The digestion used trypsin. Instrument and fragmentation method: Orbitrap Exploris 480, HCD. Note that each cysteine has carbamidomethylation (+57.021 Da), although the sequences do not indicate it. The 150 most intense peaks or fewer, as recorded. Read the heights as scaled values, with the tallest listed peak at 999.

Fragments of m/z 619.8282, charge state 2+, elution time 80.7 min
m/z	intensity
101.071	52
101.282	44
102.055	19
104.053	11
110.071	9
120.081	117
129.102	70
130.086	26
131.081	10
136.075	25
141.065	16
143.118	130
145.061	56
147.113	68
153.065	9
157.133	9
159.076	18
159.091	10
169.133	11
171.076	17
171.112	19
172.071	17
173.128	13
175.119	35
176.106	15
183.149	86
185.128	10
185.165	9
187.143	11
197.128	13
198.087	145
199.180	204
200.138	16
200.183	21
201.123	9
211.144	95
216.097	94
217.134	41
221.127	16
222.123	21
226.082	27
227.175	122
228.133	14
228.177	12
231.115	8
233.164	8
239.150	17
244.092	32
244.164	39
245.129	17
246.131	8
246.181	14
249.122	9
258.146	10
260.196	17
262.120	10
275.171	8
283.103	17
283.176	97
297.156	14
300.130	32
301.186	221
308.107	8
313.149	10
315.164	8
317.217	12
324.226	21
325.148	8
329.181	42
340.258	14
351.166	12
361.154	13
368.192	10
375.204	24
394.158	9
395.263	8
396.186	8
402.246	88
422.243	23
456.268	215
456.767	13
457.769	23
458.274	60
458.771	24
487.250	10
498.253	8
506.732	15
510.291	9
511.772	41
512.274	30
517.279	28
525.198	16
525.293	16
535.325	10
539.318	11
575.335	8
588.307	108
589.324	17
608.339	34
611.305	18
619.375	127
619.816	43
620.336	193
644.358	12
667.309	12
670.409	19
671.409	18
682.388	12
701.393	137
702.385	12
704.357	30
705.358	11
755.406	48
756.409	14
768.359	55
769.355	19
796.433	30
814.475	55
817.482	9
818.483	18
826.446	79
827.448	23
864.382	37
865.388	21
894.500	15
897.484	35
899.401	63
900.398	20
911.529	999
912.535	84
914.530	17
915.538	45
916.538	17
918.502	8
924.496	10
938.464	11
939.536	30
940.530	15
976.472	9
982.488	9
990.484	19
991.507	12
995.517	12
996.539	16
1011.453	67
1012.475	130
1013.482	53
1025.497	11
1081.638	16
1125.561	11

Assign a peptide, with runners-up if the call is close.
LIIMTYEMPK [99%]

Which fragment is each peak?
147.113: y(1)
244.164: y(2)
375.204: y(3)
667.309: y(5)
768.359: y(6)
899.401: y(7)
1012.475: y(8)
1125.561: y(9)
227.175: b(2)
340.258: b(3)
129.102: y(1)-H2O
130.086: y(1)-NH3
325.148: y(5)-H2O^2
199.180: a(2)
611.305: parent-NH3^2
102.055: E immonium
104.053: M immonium
136.075: Y immonium
200.183: a(2) M+1
228.177: b(2) M+1
900.398: y(7) M+1
1013.482: y(8) M+1
Looks chimeric with: GTGIPLIADGGLR, charge 2, m/z 620.36; its peaks: b(2) 159.076, y(1) 175.119, b(3) 216.097, b(4) 329.181, y(4) 402.246, b(6) 539.318, y(6) 588.307, y(7) 701.393, y(8) 814.475, y(9) 911.529, y(11) 1081.638